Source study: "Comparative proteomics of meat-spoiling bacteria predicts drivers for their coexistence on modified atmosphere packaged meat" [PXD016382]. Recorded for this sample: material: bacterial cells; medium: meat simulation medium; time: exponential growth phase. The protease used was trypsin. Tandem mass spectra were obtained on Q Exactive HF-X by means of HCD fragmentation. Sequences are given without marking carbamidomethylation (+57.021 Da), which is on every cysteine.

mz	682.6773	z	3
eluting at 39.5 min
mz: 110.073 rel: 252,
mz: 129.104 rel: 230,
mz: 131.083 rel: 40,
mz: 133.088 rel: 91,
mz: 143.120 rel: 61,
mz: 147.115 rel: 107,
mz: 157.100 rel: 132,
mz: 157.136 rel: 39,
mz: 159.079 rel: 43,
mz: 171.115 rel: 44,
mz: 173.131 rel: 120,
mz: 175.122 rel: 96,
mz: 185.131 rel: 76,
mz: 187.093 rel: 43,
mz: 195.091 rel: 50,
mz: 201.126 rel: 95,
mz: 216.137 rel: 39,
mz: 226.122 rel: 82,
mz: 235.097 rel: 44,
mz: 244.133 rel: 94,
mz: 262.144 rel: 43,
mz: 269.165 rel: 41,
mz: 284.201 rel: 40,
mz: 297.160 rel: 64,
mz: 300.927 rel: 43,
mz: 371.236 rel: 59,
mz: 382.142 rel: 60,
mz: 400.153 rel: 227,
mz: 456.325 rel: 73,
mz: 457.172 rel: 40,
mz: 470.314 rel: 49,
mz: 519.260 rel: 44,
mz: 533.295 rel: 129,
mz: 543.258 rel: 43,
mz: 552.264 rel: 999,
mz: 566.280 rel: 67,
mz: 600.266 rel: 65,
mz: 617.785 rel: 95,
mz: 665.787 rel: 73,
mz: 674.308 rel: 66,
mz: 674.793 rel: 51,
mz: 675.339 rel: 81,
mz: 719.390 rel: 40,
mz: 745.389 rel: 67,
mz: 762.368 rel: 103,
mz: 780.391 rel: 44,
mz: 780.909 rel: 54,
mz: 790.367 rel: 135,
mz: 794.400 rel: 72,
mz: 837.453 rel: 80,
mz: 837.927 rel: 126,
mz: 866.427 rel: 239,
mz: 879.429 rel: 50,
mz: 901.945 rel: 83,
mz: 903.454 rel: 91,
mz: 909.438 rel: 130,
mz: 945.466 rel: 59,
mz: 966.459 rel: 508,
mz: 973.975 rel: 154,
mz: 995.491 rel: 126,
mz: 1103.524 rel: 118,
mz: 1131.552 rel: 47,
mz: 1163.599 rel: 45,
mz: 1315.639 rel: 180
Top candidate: VGSAGSGSKPSPMLDEEIER 0.99
Mods: none; Calculated monoisotopic mass: 2044.9735 Da; Error: +17.8 ppm; Share of listed intensity explained: 31%; Cleavages seen: 11 of 19; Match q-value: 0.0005; Observed mass: 2045.010 Da; Peptide ends: one end was not made by the enzyme; Residues whose order the peaks leave open: G5-S6, G7-K9, P10-S11, P12-M13, E16-E19
Annotation:
175.122,y(1)
675.339,y(5)
790.367,y(6)
903.454,y(7)
1131.552,y(9)
566.280,y(9)(2+)
1315.639,y(11)
794.400,y(14)(2+)
866.427,y(16)(2+)
901.945,y(17)(2+)
945.466,y(18)(2+)
973.975,y(19)(2+)
157.100,b(2)
244.133,b(3)
226.122,b(3)-H2O
297.160,b(4)-H2O
995.491,b(12)-NH3
129.104,a(2)
216.137,a(3)